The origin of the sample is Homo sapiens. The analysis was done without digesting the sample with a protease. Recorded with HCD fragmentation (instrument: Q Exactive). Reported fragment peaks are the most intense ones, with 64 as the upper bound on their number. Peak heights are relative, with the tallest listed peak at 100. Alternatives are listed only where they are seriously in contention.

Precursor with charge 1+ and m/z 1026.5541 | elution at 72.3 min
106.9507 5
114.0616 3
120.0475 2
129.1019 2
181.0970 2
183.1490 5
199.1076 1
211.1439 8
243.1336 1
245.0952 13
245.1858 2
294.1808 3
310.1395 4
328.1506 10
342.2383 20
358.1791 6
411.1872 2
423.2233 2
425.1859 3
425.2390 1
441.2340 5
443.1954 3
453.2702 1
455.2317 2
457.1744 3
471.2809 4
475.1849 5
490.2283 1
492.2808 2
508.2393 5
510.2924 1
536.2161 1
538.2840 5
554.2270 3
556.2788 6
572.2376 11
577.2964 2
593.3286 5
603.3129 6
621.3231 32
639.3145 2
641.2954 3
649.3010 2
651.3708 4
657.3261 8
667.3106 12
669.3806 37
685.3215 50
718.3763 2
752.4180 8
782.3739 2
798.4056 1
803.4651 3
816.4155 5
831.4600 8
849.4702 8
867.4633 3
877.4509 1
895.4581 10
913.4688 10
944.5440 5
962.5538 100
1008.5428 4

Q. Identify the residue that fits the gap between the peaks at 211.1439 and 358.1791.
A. Observed 147.0352, residue mass 147.0354, matched to methionine (M) with oxidation.

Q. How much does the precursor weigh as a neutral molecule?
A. 1025.547 Da, which is the difference m/z − 1.00728 multiplied by 1.

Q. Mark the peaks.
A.
y2 245.1858
y3 342.2383
y4 471.2809
y6 669.3806
y7 816.4155
y8 913.4688
b2 211.1439
b3 358.1791
b4 455.2317
b5 556.2788
b6 685.3215
b7 782.3739
b8 895.4581
y4-H2O 453.2702
y6-H2O 651.3708
y7-CH4SO 752.4180
y7-H2O 798.4056
y8-CH4SO 849.4702
b3-CH4SO 294.1808
b5-CH4SO 492.2808
b6-CH4SO 621.3231
b6-H2O 667.3106
b7-CH4SO 718.3763
b8-CH4SO 831.4600
b8-H2O 877.4509
a2 183.1490
a6 657.3261
a8 867.4633
precursor-CH4SO 962.5538
precursor-H2O 1008.5428
internal PTE-H2O 310.1395
internal PTE 328.1506
internal TEPL 441.2340
internal PM[Oxidation]PT 443.1954
internal M[Oxidation]PTE 475.1849
internal PTEPL 538.2840
internal PM[Oxidation]PTE 572.2376

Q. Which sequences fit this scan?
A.
#1 LPM[Oxidation]PTEPLL | very strong, 99%

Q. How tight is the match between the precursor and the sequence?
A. Taking 1026.5540 as the calculated m/z, the error equals +0.1 ppm.

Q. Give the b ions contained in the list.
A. b2, b3, b4, b5, b6, b7 and b8.

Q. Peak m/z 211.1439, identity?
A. m/z 211.1439 is b2: the first 2 residues (LP), charge 1+.